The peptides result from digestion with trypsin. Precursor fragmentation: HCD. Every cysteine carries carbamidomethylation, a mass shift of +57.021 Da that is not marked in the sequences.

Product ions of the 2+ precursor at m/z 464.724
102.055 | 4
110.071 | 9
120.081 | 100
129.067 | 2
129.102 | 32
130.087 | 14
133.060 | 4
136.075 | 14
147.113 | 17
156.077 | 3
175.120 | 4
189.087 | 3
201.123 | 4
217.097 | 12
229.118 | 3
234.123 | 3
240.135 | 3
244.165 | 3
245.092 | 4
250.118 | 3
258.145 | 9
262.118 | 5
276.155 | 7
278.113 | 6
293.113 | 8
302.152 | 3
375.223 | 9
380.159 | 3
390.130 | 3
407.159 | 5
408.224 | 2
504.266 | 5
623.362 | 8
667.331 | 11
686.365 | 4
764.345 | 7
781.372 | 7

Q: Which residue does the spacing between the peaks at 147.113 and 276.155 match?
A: Measured gap 129.042 versus residue mass 129.043: a match to glutamate (E).

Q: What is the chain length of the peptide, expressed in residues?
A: It contains 7 residues.

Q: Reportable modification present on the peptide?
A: No reportable modification.

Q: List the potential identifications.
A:
1) FNYEVEK, 99%

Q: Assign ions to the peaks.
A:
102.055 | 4 imm(E)
110.071 | 9 unassigned
120.081 | 100 imm(F)
129.067 | 2 unassigned
129.102 | 32 y1-H2O
130.087 | 14 y1-NH3
133.060 | 4 unassigned
136.075 | 14 imm(Y)
147.113 | 17 y1
156.077 | 3 unassigned
175.120 | 4 unassigned
189.087 | 3 unassigned
201.123 | 4 EV-CO internal
217.097 | 12 unassigned
229.118 | 3 EV internal
234.123 | 3 a2
240.135 | 3 unassigned
244.165 | 3 unassigned
245.092 | 4 b2-NH3
250.118 | 3 NY-CO internal
258.145 | 9 y2-H2O
262.118 | 5 b2
276.155 | 7 y2
278.113 | 6 NY internal
293.113 | 8 YE internal
302.152 | 3 unassigned
375.223 | 9 y3
380.159 | 3 unassigned
390.130 | 3 unassigned
407.159 | 5 NYE internal
408.224 | 2 unassigned
504.266 | 5 y4
623.362 | 8 unassigned
667.331 | 11 y5
686.365 | 4 unassigned
764.345 | 7 y6-NH3
781.372 | 7 y6

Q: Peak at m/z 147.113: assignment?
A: m/z 147.113 is assigned as y1, that is, the last residue (K), charge 1+.

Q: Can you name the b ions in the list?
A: b2.